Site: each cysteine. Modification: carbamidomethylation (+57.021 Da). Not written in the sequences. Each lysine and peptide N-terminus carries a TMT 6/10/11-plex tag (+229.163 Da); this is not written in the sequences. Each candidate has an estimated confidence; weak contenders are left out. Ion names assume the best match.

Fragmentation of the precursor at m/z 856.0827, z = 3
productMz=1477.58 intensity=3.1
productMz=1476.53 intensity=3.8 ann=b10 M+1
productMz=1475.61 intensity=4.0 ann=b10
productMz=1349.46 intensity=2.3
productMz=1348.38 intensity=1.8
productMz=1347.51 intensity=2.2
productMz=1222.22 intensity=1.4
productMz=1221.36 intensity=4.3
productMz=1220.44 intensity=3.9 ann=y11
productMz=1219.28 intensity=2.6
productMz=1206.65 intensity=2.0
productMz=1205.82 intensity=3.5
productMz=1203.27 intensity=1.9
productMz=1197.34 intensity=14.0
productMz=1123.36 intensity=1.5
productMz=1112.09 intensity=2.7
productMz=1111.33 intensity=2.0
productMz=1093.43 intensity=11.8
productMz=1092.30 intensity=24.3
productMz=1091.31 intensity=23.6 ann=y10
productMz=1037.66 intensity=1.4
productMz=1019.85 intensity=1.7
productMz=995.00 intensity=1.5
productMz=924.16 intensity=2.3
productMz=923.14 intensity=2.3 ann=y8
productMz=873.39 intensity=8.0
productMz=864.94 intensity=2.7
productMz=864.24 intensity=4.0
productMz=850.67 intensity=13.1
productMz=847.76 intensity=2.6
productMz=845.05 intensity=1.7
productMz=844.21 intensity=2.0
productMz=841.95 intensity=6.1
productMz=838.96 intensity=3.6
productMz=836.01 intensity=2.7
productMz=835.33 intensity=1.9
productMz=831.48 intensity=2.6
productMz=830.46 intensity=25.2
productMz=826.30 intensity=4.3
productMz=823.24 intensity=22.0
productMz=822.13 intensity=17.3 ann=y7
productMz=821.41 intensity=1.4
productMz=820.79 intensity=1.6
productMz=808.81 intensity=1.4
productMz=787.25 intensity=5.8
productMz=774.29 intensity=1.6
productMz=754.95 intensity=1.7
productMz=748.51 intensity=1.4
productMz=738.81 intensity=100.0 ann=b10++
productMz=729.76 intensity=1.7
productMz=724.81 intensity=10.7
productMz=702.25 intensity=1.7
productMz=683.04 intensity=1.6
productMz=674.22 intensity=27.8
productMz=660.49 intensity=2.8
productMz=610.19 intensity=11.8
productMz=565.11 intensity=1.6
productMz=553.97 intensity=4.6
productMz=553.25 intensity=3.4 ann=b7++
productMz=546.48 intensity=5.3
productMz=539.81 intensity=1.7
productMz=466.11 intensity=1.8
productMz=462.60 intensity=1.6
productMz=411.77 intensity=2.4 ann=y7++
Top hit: DRLCPSFLQEPATPCAFGDR
Confidence in the match: firm
Competing matches: none
PTMs: only the fixed ones; Precursor error: -1.7 ppm; Source protein: tRNA-dihydrouridine(47) synthase [NAD(P)(+)]-like (Dus3l, Q91XI1); Location: 110-129; Observed mass: 2565.226 Da; Order taken from the database: D1-F7, L8-Q9, P11-A12, P14-R20

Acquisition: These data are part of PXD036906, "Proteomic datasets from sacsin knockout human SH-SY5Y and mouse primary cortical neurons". The sample was obtained from Mus musculus. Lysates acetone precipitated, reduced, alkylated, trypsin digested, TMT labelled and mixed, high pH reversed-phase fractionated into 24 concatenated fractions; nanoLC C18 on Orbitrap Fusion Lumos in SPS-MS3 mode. Peptides were produced with trypsin as the protease. Dissociation method: CID. The fragment scans are low resolution (about ±0.5 m/z).